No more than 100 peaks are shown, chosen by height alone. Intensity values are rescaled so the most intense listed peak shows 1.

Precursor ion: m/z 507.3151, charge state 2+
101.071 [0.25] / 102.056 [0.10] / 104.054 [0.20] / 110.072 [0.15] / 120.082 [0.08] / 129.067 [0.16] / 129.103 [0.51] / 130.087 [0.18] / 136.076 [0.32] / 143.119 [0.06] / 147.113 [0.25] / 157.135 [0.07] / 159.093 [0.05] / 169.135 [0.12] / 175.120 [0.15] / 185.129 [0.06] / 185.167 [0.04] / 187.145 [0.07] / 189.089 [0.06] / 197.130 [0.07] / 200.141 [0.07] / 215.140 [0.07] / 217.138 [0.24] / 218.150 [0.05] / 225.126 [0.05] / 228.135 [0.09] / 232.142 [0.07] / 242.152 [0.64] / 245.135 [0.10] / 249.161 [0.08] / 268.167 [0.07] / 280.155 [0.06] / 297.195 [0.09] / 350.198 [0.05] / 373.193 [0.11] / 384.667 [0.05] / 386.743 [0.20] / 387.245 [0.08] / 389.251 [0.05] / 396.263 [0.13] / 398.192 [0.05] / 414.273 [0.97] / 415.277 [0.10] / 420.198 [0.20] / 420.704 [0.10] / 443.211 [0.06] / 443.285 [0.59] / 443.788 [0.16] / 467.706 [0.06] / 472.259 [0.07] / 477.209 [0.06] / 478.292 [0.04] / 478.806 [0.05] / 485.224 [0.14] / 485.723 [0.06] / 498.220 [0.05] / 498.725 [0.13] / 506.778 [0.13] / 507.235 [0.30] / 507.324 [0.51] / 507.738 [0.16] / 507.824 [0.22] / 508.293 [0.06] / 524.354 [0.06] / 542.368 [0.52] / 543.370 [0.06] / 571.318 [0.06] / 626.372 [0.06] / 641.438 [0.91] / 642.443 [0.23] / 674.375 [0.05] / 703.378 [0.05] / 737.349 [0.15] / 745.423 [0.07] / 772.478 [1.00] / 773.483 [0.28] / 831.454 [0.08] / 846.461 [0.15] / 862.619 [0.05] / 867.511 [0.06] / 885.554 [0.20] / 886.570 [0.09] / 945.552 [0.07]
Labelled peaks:
a2 101.071
imm M 104.054
b2 129.067
y1-H2O 129.103
y1-NH3 130.087
y1 147.113
int AL-CO 157.135
int AL 185.129
b3 242.152
int PGL 268.167
b4 373.193
y7++ 386.743
y7++ isotope 387.245
y4-H2O 396.263
y4 414.273
y4 isotope 415.277
y8++ 443.285
y8++ isotope 443.788
b5 472.259
y9++ 478.806
y5 542.368
y5 isotope 543.370
y6 641.438
y6 isotope 642.443
y7 772.478
y7 isotope 773.483
b9 867.511
y8 885.554
Match: GALMVKPGLK
Reliability: 99%
Modifications: none; Calculated mass: 1012.6103 Da; Taxon: Acididesulfobacillus acetoxydans; Specificity: one end was not made by the enzyme; Order not fixed by the main ion series: P7-L9

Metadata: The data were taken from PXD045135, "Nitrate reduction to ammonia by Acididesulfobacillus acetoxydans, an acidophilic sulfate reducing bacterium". The biological source of the sample is Acididesulfobacillus acetoxydans. Recorded for this sample: strain: DSM 29876; material: cells; medium: anoxic basal medium with glycerol and yeast extract; time: mid-exponential phase; treatment: nitrate as electron acceptor (20 mM nitrate). For digestion, trypsin was used. Setup: Orbitrap Exploris 480, HCD.